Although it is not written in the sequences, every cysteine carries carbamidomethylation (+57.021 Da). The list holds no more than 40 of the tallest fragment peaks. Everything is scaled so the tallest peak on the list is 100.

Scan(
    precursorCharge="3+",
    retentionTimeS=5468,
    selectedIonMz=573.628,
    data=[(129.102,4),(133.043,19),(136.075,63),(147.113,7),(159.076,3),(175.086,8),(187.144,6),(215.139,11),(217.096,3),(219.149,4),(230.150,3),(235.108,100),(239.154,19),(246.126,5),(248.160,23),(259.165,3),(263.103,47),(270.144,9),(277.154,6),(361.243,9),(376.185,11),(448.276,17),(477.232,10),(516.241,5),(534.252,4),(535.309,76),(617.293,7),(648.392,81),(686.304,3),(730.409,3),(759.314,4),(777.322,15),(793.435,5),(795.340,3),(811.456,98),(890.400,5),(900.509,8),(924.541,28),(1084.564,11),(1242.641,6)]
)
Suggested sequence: DFLTGTCLYLSSLTK, probability 0.99
PTMs: only the fixed ones; Chemical formula: C77H123N17O25S; Calculated monoisotopic mass: 1717.8597 Da; Intensity explained: 91%; Bond coverage: 13 of 14; Protein: Mannose-1-phosphate guanyltransferase (SMACR_07928, A0A8S8ZBS7); Location: 225-239; Species: Sordaria macrospora
Interpreted peaks: y1-H2O (129.102); immonium C(cam) (133.043); immonium Y (136.075); y1 (147.113); int TG (159.076); int LT-CO (187.144); int LT (215.139); y2-H2O (230.150); a2 (235.108); y2 (248.160); b2 (263.103); int LY (277.154); y3 (361.243); b3 (376.185); y4 (448.276); b4 (477.232); b5-H2O (516.241); b5 (534.252); y5 (535.309); b6-H2O (617.293); y6 (648.392); b7-H2O (777.322); y7-H2O (793.435); b7 (795.340); y7 (811.456); b8-H2O (890.400); y8 (924.541); y9 (1084.564); y11 (1242.641)

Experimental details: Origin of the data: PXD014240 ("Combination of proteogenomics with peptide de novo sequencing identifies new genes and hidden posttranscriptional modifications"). Sampled organism(s): Sordaria macrospora. Cleavage enzyme: trypsin.